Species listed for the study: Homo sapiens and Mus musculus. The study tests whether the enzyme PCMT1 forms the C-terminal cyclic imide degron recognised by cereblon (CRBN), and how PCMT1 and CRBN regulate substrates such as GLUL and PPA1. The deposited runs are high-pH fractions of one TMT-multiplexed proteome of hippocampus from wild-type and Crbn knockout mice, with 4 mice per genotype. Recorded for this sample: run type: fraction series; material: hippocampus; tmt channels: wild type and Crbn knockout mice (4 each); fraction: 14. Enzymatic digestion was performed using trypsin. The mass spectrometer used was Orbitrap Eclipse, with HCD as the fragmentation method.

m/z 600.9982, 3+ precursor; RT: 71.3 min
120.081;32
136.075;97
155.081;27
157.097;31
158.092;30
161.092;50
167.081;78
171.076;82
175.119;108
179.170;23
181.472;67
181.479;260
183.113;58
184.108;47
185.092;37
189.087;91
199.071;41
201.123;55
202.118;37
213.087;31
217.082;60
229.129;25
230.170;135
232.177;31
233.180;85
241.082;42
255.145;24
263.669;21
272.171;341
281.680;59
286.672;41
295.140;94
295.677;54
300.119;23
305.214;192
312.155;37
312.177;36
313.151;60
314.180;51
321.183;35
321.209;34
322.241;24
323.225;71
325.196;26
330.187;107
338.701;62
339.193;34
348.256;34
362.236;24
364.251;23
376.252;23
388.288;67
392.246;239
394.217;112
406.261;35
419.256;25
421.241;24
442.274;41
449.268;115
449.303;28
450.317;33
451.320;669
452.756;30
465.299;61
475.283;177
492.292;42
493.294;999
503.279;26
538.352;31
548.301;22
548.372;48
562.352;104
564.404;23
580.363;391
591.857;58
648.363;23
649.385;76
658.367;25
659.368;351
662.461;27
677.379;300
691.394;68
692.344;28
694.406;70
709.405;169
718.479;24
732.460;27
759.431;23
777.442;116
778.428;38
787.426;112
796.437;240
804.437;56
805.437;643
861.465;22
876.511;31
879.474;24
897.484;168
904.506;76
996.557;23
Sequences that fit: {"(+304.21)-STPSQVTSEEK(+304.21)": 0.99}
Mods: a TMTpro tag on the N-terminus and a TMTpro tag on K11
Chemical formula: C64[13C]14H131N15[15N]4O28
Theoretical neutral mass: 1799.9762 Da
Bonds covered: 9 of 10
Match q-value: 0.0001
Species: Mus musculus
Precursor neutral mass: 1799.973 Da
Residues whose order the peaks leave open: P3-S4
Fragment matches:
- 451.320: y1
- 580.363: y2
- 709.405: y3
- 796.437: y4
- 897.484: y5
- 996.557: y6
- 392.246: b1
- 493.294: b2
- 677.379: b4
- 805.437: b5
- 904.506: b6
- 281.680: y2-H2O++
- 691.394: y3-H2O
- 778.428: y4-H2O
- 879.474: y5-H2O
- 475.283: b2-H2O
- 659.368: b4-H2O
- 787.426: b5-H2O
- 364.251: a1
- 465.299: a2
- 562.352: a3
- 649.385: a4
- 777.442: a5
- 876.511: a6
- 157.097: int. PS-CO
- 161.092: int. TS-CO
- 167.081: int. PS-H2O
- 171.076: int. TS-H2O
- 183.113: int. VT-H2O
- 185.092: int. PS
- 189.087: int. TS
- 199.071: int. SE-H2O
- 201.123: int. VT
- 217.082: int. SE
- 295.140: int. PSQ-H2O
- 313.151: int. PSQ
- 305.214: intact tag